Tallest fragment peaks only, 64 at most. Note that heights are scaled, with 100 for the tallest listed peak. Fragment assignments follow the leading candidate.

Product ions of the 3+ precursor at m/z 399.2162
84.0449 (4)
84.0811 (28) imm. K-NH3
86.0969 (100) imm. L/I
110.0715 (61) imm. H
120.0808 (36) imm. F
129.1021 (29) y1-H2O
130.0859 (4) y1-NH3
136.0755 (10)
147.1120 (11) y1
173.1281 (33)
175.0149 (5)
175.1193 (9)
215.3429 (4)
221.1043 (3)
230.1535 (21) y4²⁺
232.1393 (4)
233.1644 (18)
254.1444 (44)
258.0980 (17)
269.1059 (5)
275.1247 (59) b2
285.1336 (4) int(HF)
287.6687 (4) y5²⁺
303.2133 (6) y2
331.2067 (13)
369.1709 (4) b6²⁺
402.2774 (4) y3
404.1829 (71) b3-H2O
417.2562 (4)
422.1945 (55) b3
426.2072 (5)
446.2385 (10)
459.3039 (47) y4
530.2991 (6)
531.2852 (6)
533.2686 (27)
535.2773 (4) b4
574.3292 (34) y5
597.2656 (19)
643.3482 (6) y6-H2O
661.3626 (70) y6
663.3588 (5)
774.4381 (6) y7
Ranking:
1. HHFISDGVRK	99%
Chemical formula: C53H82N18O14
Precursor mass error: +0.8 ppm
Source protein: Complement C3 (C3, P01024)
Location: 918-927
Peptide ends: one end was not made by the enzyme

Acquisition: Sampled organism(s): Homo sapiens. Conditions of this sample: material: depleted plasma; treatment: adalimumab; clinical group: axial spondyloarthritis, non-responder. Cleavage enzyme: trypsin. These spectra were measured on Q Exactive HF.